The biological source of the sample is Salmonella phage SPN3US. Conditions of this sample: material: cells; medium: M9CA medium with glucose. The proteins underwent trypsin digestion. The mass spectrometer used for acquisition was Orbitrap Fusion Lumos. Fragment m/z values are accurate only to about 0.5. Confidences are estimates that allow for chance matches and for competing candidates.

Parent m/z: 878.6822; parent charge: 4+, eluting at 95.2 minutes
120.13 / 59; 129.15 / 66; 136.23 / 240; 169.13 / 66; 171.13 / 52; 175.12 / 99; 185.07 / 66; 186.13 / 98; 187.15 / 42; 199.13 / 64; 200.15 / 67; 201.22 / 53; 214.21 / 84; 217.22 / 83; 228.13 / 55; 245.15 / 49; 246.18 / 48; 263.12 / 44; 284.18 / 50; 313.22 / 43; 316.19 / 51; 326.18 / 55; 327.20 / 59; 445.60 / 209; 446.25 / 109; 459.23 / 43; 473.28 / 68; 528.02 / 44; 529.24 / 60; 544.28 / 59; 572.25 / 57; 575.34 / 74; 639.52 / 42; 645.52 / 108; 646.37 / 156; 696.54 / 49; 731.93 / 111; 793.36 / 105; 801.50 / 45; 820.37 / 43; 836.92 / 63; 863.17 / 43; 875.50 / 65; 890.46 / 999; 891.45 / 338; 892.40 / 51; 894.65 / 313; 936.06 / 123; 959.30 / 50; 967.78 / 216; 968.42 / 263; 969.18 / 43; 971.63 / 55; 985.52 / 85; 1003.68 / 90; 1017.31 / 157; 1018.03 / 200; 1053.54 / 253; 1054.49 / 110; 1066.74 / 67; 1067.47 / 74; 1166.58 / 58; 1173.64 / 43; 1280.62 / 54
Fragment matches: 120.13 [imm F], 136.23 [imm Y], 169.13 [b2-NH3], 175.12 [y1], 186.13 [b2], 228.13 [y2-H2O], 284.18 [b3-NH3], 327.20 [y3-H2O], 445.60 [y8 2+], 446.25 [y4], 459.23 [a5], 572.25 [a6], 575.34 [y5], 646.37 [y6], 731.93 [b13 2+], 793.36 [y7], 863.17 [y15 2+], 890.46 [y8], 891.45 [y8 13C], 894.65 [b16 2+], 967.78 [b17 2+], 1053.54 [y9], 1054.49 [y9 13C], 1166.58 [y10], 1173.64 [b21 2+], 1280.62 [y11]
ID: GQDDAIM(ox)EQHHIAPIDM(ox)VVVNLYPFAETVAR
Reliability: 0.99
Modified residues: oxidation on M7 and oxidation on M17 | Chemical formula: C154H239N41O49S2 | Calculated monoisotopic mass: 3510.6912 Da | Precursor error: +2.4 ppm | Explained intensity: 59% | Backbone bonds with an ion: 13 of 30 | Neutral mass: 3510.700 Da | Order taken from the database: G1-Q2, D3-A13, P14-D16, T28-A30